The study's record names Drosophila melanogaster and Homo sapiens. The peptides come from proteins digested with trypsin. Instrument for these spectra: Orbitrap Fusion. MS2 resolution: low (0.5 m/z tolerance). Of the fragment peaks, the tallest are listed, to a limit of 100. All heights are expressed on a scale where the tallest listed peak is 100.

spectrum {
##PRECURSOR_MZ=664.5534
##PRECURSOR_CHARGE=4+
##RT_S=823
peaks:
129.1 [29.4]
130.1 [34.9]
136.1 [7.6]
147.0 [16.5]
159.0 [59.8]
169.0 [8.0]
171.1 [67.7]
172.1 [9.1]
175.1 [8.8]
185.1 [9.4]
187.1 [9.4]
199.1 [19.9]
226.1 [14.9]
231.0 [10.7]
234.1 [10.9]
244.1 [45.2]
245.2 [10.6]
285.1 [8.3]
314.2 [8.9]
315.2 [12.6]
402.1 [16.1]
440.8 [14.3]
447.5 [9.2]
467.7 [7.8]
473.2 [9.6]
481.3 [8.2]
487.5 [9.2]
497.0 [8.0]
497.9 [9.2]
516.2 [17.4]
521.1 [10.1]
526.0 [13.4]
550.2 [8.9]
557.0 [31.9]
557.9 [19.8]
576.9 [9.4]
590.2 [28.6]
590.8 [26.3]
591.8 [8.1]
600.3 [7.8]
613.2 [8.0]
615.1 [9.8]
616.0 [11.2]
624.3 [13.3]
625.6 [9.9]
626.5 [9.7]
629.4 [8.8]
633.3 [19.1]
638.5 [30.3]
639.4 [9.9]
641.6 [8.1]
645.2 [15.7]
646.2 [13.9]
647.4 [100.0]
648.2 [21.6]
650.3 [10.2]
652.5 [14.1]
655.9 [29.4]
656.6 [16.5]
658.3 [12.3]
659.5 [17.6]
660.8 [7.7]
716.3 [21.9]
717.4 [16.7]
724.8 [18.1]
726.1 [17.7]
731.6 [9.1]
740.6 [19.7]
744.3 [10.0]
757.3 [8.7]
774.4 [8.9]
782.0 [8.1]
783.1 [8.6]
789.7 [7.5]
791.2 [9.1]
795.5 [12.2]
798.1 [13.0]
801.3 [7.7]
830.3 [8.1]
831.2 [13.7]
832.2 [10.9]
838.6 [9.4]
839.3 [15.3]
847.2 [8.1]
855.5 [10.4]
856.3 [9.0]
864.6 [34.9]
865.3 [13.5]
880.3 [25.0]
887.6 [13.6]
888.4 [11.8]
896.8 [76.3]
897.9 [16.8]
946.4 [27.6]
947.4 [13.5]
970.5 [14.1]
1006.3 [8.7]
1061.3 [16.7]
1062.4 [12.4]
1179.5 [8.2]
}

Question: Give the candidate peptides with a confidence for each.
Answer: KPVRPVNSDGENWDDDDAENSAPK (confident)

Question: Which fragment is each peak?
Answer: 647.4 is b12^2 or b17^3 | 159.0 is W immonium | 244.1 is y2 | 130.1 is y1-17 | 638.5 is b12-18^2 | 946.4 is y9 | 716.3 is y7 | 740.6 is b13^2 | 516.2 is y5 | 1061.3 is y10 | 147.0 is y1 | 402.1 is y4 | 645.2 is y6 | 226.1 is b2 or y2-18 | 970.5 is b17^2 | 831.2 is y8 | 947.4 is y9 iso1 | 526.0 is b10^2 | 798.1 is b14^2 | 315.2 is y3 | 1062.4 is y10 iso1 | 855.5 is b15^2 | 774.4 is b7-17 | 481.3 is b4 | 1179.5 is b11

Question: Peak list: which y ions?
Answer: y1, y2, y3, y4, y5, y6, y7, y8, y9 and y10.

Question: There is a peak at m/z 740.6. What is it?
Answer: m/z 740.6 is labelled b13^2, which refers to the first 13 residues (KPVRPVNSDGENW), charge 2+.

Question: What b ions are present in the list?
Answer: b4, b10, b11, b13, b14, b15 and b17.

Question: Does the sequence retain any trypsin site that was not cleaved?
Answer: Count: 0.